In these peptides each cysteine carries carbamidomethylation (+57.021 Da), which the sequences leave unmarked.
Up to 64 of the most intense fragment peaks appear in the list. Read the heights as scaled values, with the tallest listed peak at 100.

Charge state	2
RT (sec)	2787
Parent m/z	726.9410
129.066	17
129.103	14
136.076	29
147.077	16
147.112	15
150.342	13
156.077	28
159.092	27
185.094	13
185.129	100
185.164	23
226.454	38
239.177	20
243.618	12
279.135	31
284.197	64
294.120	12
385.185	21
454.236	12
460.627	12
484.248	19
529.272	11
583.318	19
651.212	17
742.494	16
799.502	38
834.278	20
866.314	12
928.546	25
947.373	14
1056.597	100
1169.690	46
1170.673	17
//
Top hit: IAVIGAEGAAQLLVK
Chance of being right: 0.99
Lower-ranked matches: none
PTMs: none
Formula: C66H117N17O19
Mass error: -2.6 ppm
Intensity explained: 48%
Cleavages seen: 6 of 14
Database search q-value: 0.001
Fragment matches: {"129.066": "int(GA)", "129.103": "y1-H2O", "147.112": "y1", "185.129": "b2", "284.197": "b3", "799.502": "y8", "928.546": "y9", "1056.597": "y11", "1169.690": "y12"}

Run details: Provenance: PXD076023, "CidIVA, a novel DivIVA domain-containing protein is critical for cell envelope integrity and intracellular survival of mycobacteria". Sample conditions: organism: Mycobacterium smegmatis; material: cell lysate immunoprecipitate; treatment: anti-FLAG pull-down; time: 12 h growth. Proteolysis: trypsin. Acquired on orbitrap with HCD.